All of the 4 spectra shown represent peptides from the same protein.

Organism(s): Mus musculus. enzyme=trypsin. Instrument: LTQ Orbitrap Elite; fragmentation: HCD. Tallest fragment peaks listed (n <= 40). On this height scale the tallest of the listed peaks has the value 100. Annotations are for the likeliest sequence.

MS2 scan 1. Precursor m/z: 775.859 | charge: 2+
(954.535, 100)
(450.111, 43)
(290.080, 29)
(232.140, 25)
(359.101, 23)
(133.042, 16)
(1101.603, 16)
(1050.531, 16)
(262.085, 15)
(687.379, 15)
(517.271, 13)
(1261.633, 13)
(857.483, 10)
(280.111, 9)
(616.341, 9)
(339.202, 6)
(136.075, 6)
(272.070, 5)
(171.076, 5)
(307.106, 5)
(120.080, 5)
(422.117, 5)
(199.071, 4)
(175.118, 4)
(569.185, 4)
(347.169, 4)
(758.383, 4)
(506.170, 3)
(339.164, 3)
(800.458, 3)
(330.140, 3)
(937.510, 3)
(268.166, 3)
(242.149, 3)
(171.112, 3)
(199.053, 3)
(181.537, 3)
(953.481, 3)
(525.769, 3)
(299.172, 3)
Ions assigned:
y1 +R 175.118
y2 +G 232.140
y3 +D 347.169
y5 +GL 517.271
y6 +V 616.341
y7 +A 687.379
y8 +L 800.458
y9 +G 857.483
y10 +P 954.535
y11 +F 1101.603
y12 +C[+57.0215] 1261.633
b2 +C[+57.0215]E 290.080
b3 +C[+57.0215] 450.111
y3-NH3 330.140
y10-NH3 937.510
b2-H2O 272.070
a1 133.042
a2 262.085
a3 422.117
int GL 171.112
int GLA 242.149
int PGL 268.166
int PGLA 339.202
immonium F 120.080
Call: C[+57.0215]EC[+57.0215]FPGLAVGLDGR
P(correct): 99%
Also possible: none in contention

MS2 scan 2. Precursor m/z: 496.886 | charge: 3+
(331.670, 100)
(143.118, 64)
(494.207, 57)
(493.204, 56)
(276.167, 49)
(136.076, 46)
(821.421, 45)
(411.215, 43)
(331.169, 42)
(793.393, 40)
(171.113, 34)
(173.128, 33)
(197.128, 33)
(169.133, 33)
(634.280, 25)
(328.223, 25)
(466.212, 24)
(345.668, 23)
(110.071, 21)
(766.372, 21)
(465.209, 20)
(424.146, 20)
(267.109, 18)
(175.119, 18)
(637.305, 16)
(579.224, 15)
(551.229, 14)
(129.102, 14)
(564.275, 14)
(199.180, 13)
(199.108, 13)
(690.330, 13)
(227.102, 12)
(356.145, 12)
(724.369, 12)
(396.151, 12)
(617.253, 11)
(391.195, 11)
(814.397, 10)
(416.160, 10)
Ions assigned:
y1 +R 175.119
y2 +T 276.167
y3 +D 391.195
y5 +NE 634.280
b4 416.160
b5 +Y 579.224
y5-NH3 617.253
a5 551.229
immonium Y 136.076
Call: C[+57.0215]PTGYYLNEDTR
P(correct): 99%
Also possible: none in contention

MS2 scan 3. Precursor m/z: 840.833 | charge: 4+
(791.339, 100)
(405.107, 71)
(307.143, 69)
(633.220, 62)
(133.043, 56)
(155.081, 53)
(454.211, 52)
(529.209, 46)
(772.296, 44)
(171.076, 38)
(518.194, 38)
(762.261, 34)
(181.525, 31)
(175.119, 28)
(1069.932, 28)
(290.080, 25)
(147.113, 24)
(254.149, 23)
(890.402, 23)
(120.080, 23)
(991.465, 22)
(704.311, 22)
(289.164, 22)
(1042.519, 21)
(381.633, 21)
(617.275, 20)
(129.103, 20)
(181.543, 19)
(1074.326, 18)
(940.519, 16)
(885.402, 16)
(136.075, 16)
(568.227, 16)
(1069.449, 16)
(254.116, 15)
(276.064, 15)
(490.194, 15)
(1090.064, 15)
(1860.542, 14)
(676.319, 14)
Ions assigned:
y1 +K 147.113
y2 +C[+57.0215] 307.143
y3 +F 454.211
y4 +Y 617.275
y5 +S 704.311
y6 +S 791.339
y7 +V 890.402
y8 +T 991.465
b2 +C[+57.0215]E 290.080
b3 +D 405.107
b4 +I 518.194
b5 +D 633.220
b6 +E 762.261
y1-H2O 129.103
a1 133.043
a4 490.194
int PG 155.081
int PGV 254.149
int C[+57.0215]D 276.064
int PGVC[+57.0215]D 529.209
immonium F 120.080
immonium Y 136.075
Call: C[+57.0215]EDIDEC[+57.0215]STIPGVC[+57.0215]DGGEC[+57.0215]TNTVSSYFC[+57.0215]K
P(correct): 99%
Also possible: none in contention

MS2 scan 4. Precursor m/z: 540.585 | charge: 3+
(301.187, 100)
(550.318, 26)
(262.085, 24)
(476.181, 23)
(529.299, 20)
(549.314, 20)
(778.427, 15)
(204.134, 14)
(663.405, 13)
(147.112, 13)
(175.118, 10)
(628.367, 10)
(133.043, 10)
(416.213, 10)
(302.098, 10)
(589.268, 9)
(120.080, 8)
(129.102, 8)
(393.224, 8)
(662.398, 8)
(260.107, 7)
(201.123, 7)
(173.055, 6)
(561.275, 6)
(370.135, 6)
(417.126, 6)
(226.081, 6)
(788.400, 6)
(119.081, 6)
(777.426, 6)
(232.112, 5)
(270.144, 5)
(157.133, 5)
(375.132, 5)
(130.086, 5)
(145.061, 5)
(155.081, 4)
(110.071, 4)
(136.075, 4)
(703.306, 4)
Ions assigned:
y1 +K 147.112
y2 +G 204.134
y3 +P 301.187
y4 +D 416.213
y5 +L 529.299
y6 +V 628.367
y7 +C[+57.0215] 788.400
b2 +TC[+57.0215] 262.085
b4 +VD 476.181
b5 +I 589.268
b6 +N 703.306
y1-H2O 129.102
y1-NH3 130.086
int PG 155.081
int C[+57.0215]V-CO 232.112
int C[+57.0215]V 260.107
int C[+57.0215]VD 375.132
immonium C(cam) 133.043
Call: TC[+57.0215]VDINEC[+57.0215]VLDPGK
P(correct): 99%
Also possible: none in contention

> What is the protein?
Fibrillin-1 (Fbn1, Q61554).